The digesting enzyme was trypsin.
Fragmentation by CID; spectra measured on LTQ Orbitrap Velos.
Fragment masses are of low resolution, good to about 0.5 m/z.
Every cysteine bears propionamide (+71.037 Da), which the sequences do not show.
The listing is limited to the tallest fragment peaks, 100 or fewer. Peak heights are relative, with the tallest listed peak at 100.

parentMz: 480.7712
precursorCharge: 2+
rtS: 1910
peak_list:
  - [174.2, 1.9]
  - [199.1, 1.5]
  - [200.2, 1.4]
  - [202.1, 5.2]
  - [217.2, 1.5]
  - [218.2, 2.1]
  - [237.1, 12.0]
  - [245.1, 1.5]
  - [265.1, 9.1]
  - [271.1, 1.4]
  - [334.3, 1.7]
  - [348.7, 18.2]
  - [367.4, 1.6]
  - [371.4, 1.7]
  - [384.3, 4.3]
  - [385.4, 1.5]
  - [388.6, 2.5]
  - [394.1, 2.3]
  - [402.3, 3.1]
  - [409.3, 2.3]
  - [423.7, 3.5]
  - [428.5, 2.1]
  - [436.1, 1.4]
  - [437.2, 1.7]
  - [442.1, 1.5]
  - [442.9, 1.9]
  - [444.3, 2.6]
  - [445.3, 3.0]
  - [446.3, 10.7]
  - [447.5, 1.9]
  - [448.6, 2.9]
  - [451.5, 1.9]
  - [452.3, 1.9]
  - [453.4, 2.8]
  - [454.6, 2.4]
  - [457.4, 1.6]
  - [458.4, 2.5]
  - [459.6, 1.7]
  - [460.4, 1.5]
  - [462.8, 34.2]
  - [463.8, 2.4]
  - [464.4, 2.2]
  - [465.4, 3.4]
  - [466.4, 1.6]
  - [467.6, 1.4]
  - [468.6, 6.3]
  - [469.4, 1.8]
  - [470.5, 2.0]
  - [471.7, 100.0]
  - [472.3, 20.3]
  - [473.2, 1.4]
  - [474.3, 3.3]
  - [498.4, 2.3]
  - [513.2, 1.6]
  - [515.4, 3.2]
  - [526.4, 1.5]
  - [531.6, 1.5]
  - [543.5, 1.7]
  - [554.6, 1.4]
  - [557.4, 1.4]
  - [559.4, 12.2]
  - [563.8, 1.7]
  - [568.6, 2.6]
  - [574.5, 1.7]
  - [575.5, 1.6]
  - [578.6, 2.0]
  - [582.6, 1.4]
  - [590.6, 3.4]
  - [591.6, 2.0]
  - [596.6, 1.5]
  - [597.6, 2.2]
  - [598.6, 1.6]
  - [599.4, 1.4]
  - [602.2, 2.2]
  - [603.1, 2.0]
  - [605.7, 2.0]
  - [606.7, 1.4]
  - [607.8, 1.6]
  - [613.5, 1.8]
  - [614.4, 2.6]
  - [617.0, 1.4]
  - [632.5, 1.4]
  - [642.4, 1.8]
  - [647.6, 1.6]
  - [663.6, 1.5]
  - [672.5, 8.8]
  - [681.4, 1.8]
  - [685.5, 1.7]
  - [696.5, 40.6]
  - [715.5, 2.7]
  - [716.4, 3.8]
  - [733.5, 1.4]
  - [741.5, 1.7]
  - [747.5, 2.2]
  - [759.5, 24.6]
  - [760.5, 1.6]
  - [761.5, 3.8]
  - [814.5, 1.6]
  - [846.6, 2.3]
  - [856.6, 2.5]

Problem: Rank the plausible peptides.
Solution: NSSLIGLEK 99%

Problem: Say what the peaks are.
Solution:
- b2, 202.1
- b4-18, 384.3
- b4-18 M+1, 385.4
- b4, 402.3
- y4, 446.3
- y4 M+1, 447.5
- precursor-18^2, 471.7
- b5, 515.4
- y5, 559.4
- y6, 672.5
- y7, 759.5
- y7 M+1, 760.5
- y8, 846.6

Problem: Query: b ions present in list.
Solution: b2, b4 and b5.

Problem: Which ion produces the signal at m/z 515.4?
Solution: The ion b5 accounts for m/z 515.4: the first 5 residues (NSSLI), charge 1+.

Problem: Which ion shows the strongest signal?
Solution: The m/z 471.7 peak is precursor-18^2, meaning the whole peptide after loss of water.